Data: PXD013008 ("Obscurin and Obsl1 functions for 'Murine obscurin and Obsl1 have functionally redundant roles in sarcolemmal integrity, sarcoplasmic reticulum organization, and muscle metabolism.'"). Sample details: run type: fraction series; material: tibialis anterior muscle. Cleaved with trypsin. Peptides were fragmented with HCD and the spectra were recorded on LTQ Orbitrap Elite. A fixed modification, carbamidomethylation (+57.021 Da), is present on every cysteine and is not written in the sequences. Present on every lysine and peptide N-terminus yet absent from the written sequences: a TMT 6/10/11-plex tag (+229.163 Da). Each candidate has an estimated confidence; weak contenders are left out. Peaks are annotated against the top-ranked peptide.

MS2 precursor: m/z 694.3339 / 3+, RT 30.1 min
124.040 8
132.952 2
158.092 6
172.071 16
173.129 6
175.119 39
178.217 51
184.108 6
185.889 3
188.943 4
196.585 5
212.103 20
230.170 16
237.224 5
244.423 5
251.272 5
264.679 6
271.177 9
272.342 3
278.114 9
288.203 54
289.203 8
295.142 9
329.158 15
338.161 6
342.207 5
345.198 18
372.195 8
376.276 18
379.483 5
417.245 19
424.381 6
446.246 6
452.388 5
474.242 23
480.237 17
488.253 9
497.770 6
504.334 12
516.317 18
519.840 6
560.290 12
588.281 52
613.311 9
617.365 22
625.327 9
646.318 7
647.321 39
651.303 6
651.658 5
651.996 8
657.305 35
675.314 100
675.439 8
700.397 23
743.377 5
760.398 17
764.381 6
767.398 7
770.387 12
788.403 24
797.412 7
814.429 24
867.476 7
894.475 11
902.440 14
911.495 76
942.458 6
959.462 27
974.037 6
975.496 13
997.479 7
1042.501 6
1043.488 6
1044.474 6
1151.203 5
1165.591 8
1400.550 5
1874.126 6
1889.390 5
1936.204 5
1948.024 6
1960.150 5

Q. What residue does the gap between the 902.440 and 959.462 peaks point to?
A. The gap amounts to 57.022; the matching residue is glycine (G) at residue mass 57.021.

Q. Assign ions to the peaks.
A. 175.119 [y1], 288.203 [y2], 417.245 [y3], 516.317 [y4], 617.365 [y5], 975.496 [y8], 488.253 [y8(2+)], 345.198 [b1], 474.242 [b2], 588.281 [b3], 675.314 [b4], 788.403 [b5], 902.440 [b6], 959.462 [b7], 158.092 [y1-NH3], 271.177 [y2-NH3], 700.397 [y6-CH4SO], 911.495 [y8-CH4SO], 657.305 [b4-H2O], 770.387 [b5-H2O], 1042.501 [b8-CH4SO], 446.246 [a2], 560.290 [a3], 647.321 [a4], 172.071 [int NG], 184.108 [int PN-CO], 212.103 [int PN], 230.170 [whole tag]

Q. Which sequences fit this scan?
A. DENSINGM(ox)PNM(ox)TVELR (near certain, 99%)